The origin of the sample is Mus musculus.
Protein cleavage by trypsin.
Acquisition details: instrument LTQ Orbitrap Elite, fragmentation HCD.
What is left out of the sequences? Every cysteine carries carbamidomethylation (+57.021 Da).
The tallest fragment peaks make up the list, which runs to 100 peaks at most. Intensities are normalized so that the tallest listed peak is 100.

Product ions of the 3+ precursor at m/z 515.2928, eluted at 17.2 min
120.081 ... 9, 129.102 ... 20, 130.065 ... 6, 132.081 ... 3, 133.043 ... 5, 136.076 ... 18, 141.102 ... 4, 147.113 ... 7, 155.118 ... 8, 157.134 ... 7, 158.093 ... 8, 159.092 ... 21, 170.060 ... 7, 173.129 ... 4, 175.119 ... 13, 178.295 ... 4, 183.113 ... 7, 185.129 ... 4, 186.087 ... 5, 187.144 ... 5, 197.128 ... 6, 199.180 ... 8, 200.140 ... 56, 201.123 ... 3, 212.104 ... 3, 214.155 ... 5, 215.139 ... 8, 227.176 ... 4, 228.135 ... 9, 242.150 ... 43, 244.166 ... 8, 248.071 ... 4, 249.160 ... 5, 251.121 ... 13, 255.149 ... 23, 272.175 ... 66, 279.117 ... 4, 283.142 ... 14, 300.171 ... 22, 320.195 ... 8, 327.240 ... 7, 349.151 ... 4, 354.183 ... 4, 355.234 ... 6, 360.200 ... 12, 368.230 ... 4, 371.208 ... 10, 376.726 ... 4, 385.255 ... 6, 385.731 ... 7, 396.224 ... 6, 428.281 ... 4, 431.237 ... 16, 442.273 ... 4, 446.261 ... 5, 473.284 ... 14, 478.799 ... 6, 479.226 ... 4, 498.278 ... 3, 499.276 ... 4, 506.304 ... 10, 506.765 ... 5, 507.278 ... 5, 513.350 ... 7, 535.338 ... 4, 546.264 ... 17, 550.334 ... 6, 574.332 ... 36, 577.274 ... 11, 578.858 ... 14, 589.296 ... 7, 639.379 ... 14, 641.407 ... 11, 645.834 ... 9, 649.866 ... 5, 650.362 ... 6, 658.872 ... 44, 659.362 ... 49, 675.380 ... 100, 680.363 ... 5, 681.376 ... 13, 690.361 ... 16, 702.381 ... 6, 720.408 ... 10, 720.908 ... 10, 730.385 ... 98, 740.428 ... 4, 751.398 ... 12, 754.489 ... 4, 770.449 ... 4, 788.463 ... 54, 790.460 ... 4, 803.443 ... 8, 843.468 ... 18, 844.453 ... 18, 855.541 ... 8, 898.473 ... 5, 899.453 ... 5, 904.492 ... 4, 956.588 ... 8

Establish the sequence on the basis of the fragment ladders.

With a charge of 3+, the precursor at m/z 515.2928 amounts to 1542.857 Da as a neutral molecule.

Here is the y series, read from the C-terminus and starting from water plus a proton (19.018):
y1 175.119: +156.101 = R
y2 272.175: +97.056 = P
y3 385.255: +113.080 = L/I
y4 513.350: +128.095 = K
y5 641.407: +128.057 = Q
y6 754.489: +113.082 = L/I
y7 855.541: +101.052 = T
y8 956.588: +101.047 = T
Remaining mass between the last y ion and MH+: 587.28 = a gap, not read here

These singly charged ions give only part of the sequence: [587.28 Da]TTLQKLPR. Each L may be isoleucine.

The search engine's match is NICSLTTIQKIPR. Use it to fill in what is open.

Gap 587.28 -> NIC(cam)SL (587.274)
Calculated mass 1542.855 Da; observed 1542.857 Da.

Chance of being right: 99%
Peak labels: imm(C(cam)) (133.043); y1-NH3 (158.093); y1 (175.119); a2 (200.140); b2 (228.135); y2 (272.175); y3-NH3 (368.230); y3 (385.255); y8²⁺ (478.799); y4 (513.350); y9²⁺ (535.338); y10²⁺ (578.858); y5 (641.407); y11-H2O²⁺ (649.866); y11-NH3²⁺ (650.362); y11²⁺ (658.872); y6 (754.489); y7 (855.541); y8 (956.588)